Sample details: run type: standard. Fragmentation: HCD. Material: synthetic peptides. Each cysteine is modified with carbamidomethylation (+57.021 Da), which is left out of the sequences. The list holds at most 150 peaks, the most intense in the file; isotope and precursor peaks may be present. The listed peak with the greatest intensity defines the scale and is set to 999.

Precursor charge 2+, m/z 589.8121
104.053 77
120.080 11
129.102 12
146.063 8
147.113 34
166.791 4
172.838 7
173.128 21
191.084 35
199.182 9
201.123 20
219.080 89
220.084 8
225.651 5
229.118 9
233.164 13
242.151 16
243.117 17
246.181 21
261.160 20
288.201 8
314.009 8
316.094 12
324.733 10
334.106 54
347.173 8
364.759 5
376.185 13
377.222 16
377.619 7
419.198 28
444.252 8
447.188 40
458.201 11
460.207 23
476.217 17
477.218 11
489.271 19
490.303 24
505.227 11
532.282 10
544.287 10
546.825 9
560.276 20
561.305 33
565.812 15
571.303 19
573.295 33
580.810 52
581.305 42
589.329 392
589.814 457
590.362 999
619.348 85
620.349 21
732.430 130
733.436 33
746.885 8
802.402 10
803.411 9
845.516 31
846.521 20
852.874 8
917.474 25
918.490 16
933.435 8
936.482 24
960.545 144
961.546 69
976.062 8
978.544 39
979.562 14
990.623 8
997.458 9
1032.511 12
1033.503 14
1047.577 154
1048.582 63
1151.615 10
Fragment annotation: y1 +K (147.113), y2 +V (246.181), y3 +M (377.222), y4 +L (490.303), y5 +E (619.348), y6 +L (732.430), y7 +L (845.516), y8 +D (960.545), y9 +S (1047.577), b2 +MS (219.080), b3 +D (334.106), b4 +L (447.188), b5 +L (560.276), b7 +EL (802.402), b8 +M (933.435), b9 +V (1032.511), y1-H2O (129.102), b3-H2O (316.094), a2 (191.084), a4 (419.198), a5 (532.282), p-H2O^2 (580.810), p^2 (589.814), internal DL-CO (201.123), internal DL (229.118), imm M (104.053), b2 13C (220.084), y5 13C (620.349), y6 13C (733.436), b7 13C (803.411), y7 13C (846.521), y8 13C (961.546), y9 13C (1048.582)
Candidates, best first:
* MSDLLELMVK (confidence 99%)
Modifications: none | Theoretical neutral mass: 1177.6087 Da | Precursor mass error: +0.8 ppm | Cleavages seen: 9 of 9 | Neutral mass: 1177.610 Da | Residues whose order the peaks leave open: none